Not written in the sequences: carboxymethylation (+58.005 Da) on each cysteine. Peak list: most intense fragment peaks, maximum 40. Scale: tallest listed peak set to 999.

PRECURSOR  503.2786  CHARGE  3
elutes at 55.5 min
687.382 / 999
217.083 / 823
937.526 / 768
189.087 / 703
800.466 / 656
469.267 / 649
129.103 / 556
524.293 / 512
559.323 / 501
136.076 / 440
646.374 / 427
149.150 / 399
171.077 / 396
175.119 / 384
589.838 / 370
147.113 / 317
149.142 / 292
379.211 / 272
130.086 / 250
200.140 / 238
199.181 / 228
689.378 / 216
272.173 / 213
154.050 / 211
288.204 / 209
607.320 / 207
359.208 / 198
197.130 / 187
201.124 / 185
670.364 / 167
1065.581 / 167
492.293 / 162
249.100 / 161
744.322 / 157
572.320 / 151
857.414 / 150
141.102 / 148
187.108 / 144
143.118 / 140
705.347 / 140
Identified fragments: 175.119 = y1, 272.173 = y2, 359.208 = y3, 559.323 = y5, 687.382 = y6, 800.466 = y7, 937.526 = y8, 469.267 = y8^2, 1065.581 = y9, 589.838 = y10^2, 646.374 = y11^2, 217.083 = b2, 524.293 = y9-H2O^2, 189.087 = a2, 201.124 = internal SL, 379.211 = internal LQH, 492.293 = internal ILQH
Putative peptide: SEILQHIQSLSPR (0.99)
PTMs: none
Elemental formula: C65H110N20O21
Error: -1.0 ppm
Explained intensity: 59%
Order not shown by the fragments: S1-E2, S9-L10

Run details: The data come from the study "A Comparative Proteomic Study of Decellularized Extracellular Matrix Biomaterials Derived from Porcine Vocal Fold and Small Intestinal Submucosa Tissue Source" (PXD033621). The origin of the sample is Sus scrofa. Sample conditions: material: vocal fold; treatment: decellularized. Protease: trypsin. Instrument used: Orbitrap Fusion.